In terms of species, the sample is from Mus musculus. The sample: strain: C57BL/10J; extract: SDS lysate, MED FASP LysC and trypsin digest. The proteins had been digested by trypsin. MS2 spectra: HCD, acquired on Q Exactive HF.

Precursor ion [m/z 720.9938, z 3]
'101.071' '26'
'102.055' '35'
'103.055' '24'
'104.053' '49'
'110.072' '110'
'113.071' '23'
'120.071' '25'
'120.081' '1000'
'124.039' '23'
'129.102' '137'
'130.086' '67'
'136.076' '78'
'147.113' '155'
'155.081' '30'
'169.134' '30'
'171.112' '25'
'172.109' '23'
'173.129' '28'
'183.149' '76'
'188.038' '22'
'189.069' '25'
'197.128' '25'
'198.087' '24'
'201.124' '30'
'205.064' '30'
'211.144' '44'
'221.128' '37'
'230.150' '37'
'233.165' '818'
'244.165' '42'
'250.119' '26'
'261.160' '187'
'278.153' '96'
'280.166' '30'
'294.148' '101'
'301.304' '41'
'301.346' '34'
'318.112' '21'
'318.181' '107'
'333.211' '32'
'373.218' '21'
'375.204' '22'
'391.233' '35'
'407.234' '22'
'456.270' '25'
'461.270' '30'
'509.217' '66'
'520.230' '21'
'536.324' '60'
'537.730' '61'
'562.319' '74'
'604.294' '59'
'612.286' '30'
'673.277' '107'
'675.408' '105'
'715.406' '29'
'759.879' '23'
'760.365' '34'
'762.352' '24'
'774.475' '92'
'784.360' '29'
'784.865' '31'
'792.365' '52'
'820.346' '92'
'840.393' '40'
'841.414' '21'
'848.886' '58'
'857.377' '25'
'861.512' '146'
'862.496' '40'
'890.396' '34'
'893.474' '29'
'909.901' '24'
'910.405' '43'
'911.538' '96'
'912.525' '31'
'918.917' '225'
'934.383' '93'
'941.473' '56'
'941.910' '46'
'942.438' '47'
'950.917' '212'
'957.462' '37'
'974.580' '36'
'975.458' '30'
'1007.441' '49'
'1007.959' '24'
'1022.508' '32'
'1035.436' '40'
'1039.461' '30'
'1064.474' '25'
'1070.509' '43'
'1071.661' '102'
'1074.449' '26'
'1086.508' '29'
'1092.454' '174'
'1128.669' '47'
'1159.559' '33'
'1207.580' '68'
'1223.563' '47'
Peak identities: y1+ 147.113; y2+ 278.153; y3+ 391.233; y8+ 941.473; y9+ 1070.509; y10+ 1207.580; y10++ 604.294; y14++ 784.360; y15++ 848.886; y17++ 950.917; y18++ 1007.441; b2+ 261.160; b3+ 318.181; y1-H2O+ 129.102; y1-NH3+ 130.086; y17-CH4SO++ 918.917; y17-H2O++ 941.910; y18-CH4SO++ 975.458; a2+ 233.165; int(LG) 171.112; int(SI-CO) 173.129; int(SI) 201.124; int(GM(ox)) 205.064; imm(E) 102.055; imm(M) 104.053; imm(H) 110.072; imm(F) 120.081; y14++ M+1 784.865
Match: FLGM(ox)ESCGIHETTFNSIMK, secure, 98%
Modifications: oxidation on M4; Formula: C93H145N23O30S3; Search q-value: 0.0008; Precursor neutral mass: 2159.960 Da; Order not shown by the fragments: S6-I9, T12-S16